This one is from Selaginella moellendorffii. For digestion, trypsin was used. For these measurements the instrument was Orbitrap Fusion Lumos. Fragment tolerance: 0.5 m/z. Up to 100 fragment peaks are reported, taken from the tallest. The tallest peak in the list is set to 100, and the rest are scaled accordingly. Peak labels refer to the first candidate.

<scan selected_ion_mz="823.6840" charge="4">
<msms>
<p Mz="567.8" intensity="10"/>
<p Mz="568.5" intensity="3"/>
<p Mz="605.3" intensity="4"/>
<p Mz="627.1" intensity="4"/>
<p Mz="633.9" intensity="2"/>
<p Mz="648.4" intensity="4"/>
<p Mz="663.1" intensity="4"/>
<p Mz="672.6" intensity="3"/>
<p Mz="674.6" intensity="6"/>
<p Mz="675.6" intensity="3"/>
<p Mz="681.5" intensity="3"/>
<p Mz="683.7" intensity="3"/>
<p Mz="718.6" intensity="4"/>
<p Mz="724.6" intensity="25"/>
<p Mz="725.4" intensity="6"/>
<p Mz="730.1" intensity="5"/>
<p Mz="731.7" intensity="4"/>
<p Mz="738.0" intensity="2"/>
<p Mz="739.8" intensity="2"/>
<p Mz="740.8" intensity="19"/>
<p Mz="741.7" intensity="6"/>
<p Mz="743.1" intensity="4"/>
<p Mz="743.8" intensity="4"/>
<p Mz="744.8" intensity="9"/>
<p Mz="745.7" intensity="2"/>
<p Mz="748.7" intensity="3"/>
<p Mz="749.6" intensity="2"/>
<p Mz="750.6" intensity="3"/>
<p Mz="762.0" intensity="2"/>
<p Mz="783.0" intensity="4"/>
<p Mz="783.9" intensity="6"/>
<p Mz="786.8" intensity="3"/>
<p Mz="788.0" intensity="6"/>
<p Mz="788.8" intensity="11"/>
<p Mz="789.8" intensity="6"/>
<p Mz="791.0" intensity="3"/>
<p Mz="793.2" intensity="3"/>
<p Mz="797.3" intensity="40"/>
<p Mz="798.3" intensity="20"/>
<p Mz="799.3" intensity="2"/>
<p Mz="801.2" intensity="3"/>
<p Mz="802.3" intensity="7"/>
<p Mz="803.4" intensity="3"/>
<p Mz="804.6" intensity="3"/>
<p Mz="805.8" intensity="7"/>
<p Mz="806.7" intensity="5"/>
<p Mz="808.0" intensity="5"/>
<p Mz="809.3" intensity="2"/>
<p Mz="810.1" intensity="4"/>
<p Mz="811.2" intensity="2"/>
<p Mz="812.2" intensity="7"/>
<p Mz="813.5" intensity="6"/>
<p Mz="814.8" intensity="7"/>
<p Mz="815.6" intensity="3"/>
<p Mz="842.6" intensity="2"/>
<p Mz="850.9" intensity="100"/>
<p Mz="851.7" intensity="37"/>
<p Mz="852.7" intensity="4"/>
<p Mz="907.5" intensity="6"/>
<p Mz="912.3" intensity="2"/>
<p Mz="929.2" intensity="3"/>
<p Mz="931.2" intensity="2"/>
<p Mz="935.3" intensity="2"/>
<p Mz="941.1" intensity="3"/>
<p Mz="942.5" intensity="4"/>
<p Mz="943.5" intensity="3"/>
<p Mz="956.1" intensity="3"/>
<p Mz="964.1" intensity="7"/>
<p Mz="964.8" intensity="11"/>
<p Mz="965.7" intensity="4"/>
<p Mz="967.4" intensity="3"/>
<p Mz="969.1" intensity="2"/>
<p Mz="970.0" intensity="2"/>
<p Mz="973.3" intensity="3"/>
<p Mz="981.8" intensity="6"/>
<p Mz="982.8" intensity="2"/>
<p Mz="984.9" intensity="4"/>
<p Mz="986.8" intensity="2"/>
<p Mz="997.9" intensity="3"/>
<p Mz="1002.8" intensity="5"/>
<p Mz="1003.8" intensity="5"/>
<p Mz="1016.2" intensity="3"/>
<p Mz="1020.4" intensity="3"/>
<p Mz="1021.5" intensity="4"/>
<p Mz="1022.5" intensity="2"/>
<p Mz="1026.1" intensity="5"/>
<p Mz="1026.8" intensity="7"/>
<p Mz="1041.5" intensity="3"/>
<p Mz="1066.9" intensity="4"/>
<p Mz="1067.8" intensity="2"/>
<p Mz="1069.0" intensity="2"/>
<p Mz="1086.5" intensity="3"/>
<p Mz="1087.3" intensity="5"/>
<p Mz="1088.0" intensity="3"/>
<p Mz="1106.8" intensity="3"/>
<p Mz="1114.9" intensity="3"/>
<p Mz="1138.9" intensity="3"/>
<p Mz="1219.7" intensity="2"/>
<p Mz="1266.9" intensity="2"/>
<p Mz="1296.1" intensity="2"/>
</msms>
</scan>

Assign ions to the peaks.
y9+ 1041.5
y13++ 744.8
y15++ 850.9
y15+++ 567.8
b14++ 740.8
b15++ 797.3

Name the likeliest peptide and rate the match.
EGVTTAISHGLWLNIPDYDAPTQLVKPAER
Conf.: confident, 99%
Competing matches: -

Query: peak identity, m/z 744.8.
What appears at m/z 744.8 is y13++, namely the last 13 residues (YDAPTQLVKPAER), charge 2+.

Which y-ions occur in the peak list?
y9, y13 and y15.